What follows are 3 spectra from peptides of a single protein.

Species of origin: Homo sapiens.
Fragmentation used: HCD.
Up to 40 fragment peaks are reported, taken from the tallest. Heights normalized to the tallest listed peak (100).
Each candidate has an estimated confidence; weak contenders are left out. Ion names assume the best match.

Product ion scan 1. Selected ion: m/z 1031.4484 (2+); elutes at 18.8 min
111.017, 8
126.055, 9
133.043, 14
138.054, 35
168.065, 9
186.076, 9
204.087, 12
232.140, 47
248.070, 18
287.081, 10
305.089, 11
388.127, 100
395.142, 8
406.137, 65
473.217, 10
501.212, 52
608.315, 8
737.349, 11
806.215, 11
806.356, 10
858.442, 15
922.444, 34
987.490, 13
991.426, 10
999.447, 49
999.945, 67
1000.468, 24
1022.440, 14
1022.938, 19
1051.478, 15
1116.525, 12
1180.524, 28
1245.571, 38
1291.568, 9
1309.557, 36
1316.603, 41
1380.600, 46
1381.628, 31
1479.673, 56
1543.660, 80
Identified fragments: 388.13 = b4-H2O; 1543.66 = y13; 999.95 = precursor-CH4SO++ isotope; 406.14 = b4; 1479.67 = y13-CH4SO; 501.21 = b5-H2O; 999.45 = precursor-CH4SO++; 232.14 = y2; 1380.60 = y12; 1316.60 = y12-CH4SO; 1245.57 = y11-CH4SO; 1309.56 = y11; 922.44 = y8; 1180.52 = y10; 1022.94 = precursor-NH3++; 248.07 = b2; 858.44 = y8-CH4SO; 1051.48 = y9; 133.04 = a1; 1022.44 = precursor-H2O++; 1116.53 = y10-CH4SO; 305.09 = b3; 737.35 = y6; 287.08 = b3-H2O; 1291.57 = y11-H2O; 608.32 = y5
Ranked matches:
* C[Carbamidomethyl]SGTIYAEEEGQETM[Oxidation]KGR (prob. 0.99)

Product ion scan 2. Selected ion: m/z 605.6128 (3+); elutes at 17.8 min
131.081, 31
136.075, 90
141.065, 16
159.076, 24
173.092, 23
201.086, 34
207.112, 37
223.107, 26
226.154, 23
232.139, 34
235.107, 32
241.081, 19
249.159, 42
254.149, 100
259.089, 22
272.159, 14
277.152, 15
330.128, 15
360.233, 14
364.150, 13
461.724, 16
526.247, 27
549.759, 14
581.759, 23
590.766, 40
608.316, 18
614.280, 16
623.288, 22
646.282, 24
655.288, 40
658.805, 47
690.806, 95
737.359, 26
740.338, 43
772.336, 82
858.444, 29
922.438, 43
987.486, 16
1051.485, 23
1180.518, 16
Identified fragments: 254.15 = b3-H2O; 690.81 = y12++; 136.08 = immonium Y; 772.34 = y13++; 658.81 = y12-CH4SO++; 922.44 = y8; 740.34 = y13-CH4SO++; 249.16 = int IY-CO; 590.77 = y10++; 655.29 = y11++; 207.11 = int YA-CO; 201.09 = int AE; 232.14 = y2; 235.11 = int YA; 131.08 = a2; 858.44 = y8-CH4SO; 526.25 = y9++; 737.36 = y6; 646.28 = y11-H2O++; 159.08 = b2; 173.09 = int AE-CO; 1051.49 = y9; 581.76 = y10-H2O++; 259.09 = int EE; 623.29 = y11-CH4SO++; 241.08 = int EE-H2O; 608.32 = y5; 987.49 = y9-CH4SO; 461.72 = y8++; 1180.52 = y10; 141.07 = b2-H2O; 330.13 = int AEE; 277.15 = int IY; 360.23 = y3; 272.16 = b3; 364.15 = int YAE
Ranked matches:
* GTIYAEEEGQETM[Oxidation]KGR (prob. 0.99)

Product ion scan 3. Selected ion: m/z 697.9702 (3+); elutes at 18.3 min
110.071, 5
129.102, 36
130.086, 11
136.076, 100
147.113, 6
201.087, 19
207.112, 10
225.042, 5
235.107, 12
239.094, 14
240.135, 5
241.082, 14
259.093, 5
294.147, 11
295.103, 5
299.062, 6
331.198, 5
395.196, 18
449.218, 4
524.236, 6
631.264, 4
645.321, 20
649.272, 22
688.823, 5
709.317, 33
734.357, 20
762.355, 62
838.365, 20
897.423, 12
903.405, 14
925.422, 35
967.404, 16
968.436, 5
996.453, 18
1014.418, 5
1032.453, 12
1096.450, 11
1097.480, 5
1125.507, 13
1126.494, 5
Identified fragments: 136.08 = immonium Y; 762.36 = b7; 129.10 = y1-H2O; 925.42 = b8; 709.32 = y6; 649.27 = b6; 734.36 = a7; 838.37 = y7; 645.32 = y6-CH4SO; 201.09 = int AE; 996.45 = b9; 395.20 = y3; 967.40 = y8; 241.08 = int EE-H2O; 903.41 = y8-CH4SO; 1125.51 = b10; 235.11 = int YA; 1032.45 = y9-CH4SO; 897.42 = a8; 130.09 = y1-NH3; 294.15 = y2; 1096.45 = y9; 207.11 = int YA-CO; 524.24 = y4; 147.11 = y1; 259.09 = int EE; 331.20 = y3-CH4SO; 631.26 = b6-H2O
Ranked matches:
* SRC[Carbamidomethyl]SGTIYAEEEGQETM[Oxidation]K (prob. 0.99)

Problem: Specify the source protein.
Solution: CMRF35-like molecule 9 (CD300LG, Q6UXG3).

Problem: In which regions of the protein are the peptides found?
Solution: SRCSGTIYAEEEGQETMK (59-76), CSGTIYAEEEGQETMKGR (61-78), GTIYAEEEGQETMKGR (63-78).

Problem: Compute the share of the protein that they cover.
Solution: They cover 20 of 332 residues (6%).